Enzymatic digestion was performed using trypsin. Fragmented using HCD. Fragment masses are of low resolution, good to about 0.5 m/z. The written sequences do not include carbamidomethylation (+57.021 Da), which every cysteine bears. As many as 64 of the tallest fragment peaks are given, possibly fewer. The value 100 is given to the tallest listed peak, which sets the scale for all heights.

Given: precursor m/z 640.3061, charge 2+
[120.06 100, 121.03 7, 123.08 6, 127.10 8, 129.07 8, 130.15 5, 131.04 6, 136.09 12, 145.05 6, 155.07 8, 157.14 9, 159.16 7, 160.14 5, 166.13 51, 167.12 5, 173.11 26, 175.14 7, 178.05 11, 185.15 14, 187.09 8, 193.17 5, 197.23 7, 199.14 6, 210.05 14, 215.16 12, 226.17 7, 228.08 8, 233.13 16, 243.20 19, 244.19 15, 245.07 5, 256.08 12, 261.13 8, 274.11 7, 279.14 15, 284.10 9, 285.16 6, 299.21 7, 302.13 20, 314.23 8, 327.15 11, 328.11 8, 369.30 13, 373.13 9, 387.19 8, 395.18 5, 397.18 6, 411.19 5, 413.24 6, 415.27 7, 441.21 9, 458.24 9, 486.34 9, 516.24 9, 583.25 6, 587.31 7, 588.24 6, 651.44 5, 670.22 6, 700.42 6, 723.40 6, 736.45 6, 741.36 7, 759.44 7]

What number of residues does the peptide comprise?
12 residues in total.

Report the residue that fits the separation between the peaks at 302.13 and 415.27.
That is a gap of 113.14, so it matches leucine or isoleucine (L/I) (residue mass 113.08).

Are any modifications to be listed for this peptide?
No, none to report.

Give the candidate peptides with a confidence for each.
- GDELADSALEIF (prob. 0.99)

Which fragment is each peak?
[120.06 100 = F immonium, 121.03 7 = none, 123.08 6 = none, 127.10 8 = none, 129.07 8 = none, 130.15 5 = none, 131.04 6 = none, 136.09 12 = none, 145.05 6 = a2, 155.07 8 = b2-H2O, 157.14 9 = none, 159.16 7 = none, 160.14 5 = none, 166.13 51 = y1, 167.12 5 = none, 173.11 26 = b2, 175.14 7 = none, 178.05 11 = none, 185.15 14 = none, 187.09 8 = none, 193.17 5 = none, 197.23 7 = none, 199.14 6 = none, 210.05 14 = none, 215.16 12 = none, 226.17 7 = none, 228.08 8 = none, 233.13 16 = none, 243.20 19 = none, 244.19 15 = none, 245.07 5 = none, 256.08 12 = none, 261.13 8 = y2-H2O, 274.11 7 = a3, 279.14 15 = y2, 284.10 9 = b3-H2O, 285.16 6 = none, 299.21 7 = none, 302.13 20 = b3, 314.23 8 = none, 327.15 11 = none, 328.11 8 = none, 369.30 13 = none, 373.13 9 = none, 387.19 8 = a4, 395.18 5 = none, 397.18 6 = b4-H2O, 411.19 5 = none, 413.24 6 = none, 415.27 7 = b4, 441.21 9 = none, 458.24 9 = a5, 486.34 9 = b5, 516.24 9 = none, 583.25 6 = b6-H2O, 587.31 7 = none, 588.24 6 = none, 651.44 5 = none, 670.22 6 = b7-H2O, 700.42 6 = none, 723.40 6 = none, 736.45 6 = none, 741.36 7 = b8-H2O, 759.44 7 = b8]

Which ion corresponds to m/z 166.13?
It is y1 at m/z 166.13: the last residue (F), charge 1+.

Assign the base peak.
The identity of the m/z 120.06 peak is F immonium: the immonium ion of phenylalanine.

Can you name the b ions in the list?
b2, b3, b4, b5 and b8.